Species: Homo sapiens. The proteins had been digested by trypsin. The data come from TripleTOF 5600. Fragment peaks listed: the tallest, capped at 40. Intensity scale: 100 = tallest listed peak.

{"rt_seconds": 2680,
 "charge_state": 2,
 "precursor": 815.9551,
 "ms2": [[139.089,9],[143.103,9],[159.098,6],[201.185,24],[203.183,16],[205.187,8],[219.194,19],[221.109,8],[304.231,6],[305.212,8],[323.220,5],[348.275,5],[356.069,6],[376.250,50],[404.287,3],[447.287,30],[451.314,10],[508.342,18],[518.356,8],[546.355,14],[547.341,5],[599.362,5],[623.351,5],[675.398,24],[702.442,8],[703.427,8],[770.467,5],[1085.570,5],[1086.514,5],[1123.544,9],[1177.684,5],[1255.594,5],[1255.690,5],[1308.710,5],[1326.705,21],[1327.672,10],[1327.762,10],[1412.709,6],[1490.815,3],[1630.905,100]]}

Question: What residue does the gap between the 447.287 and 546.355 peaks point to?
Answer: The difference is 99.068, which corresponds to valine (V), residue mass 99.068.

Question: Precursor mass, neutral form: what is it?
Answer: Neutral mass: 1629.896 Da; formula: (m/z − 1.00728) × 2.

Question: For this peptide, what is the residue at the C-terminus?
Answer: Lysine (K)

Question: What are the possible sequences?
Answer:
* [iTRAQ8plex]-AAVEWFDGK[iTRAQ8plex] - 98%

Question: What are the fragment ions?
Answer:
y1	451.314
y2	508.342
b1	376.250
b2	447.287
b3	546.355
b4	675.398
a3	518.356
precursor	1630.905
tag ion	305.212

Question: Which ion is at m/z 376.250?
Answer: Ion: b1. m/z: 376.250. Corresponds to the first residue (A), charge 1+.

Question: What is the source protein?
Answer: RNA-binding protein EWS (EWSR1, Q01844), residues 425 to 433.